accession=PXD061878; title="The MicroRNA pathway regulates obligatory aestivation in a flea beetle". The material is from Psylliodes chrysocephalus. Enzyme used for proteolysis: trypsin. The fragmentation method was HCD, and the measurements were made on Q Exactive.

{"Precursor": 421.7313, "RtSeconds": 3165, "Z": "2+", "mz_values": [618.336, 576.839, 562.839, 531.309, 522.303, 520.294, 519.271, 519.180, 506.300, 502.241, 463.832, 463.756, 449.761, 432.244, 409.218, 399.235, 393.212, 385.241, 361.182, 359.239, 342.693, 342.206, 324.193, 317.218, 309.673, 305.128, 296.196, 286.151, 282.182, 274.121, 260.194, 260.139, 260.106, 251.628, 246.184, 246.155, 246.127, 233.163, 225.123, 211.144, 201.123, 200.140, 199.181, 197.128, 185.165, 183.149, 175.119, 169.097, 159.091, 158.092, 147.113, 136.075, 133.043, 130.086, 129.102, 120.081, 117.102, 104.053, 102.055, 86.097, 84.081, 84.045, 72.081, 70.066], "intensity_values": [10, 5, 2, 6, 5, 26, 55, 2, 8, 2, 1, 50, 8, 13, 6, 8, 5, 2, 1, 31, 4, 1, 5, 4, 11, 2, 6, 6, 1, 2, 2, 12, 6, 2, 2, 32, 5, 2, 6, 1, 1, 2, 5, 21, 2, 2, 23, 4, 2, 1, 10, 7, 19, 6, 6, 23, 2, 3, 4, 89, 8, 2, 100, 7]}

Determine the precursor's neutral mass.
With 1.00728 as the proton mass, (m/z − 1.00728) × 2 = 841.448 Da.

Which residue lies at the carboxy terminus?
The residue is arginine (R).

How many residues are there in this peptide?
The peptide has 7 residues.

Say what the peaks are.
175.12: y1 | 246.16: y2 | 359.24: y3 | 519.27: y4 | 260.14: y4++ | 618.34: y5 | 309.67: y5++ | 225.12: b2 | 324.19: b3 | 158.09: y1-NH3 | 502.24: y4-NH3 | 251.63: y4-NH3++ | 84.05: a1 | 197.13: a2 | 296.20: a3 | 246.13: internal C(+57.02)L-CO | 260.11: internal VC(+57.02) | 274.12: internal C(+57.02)L | 72.08: imm V | 86.10: imm L/I | 133.04: imm C(cam)

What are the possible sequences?
(-17.03)-QLVC(+57.02)LAR
Match confidence: 98%

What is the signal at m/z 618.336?
The ion at m/z 618.336 is y5, corresponding to the last 5 residues (VCLAR), charge 1+.

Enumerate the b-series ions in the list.
b2 and b3.

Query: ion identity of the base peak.
The annotation at m/z 72.081 is imm V, which stands for the immonium ion of valine.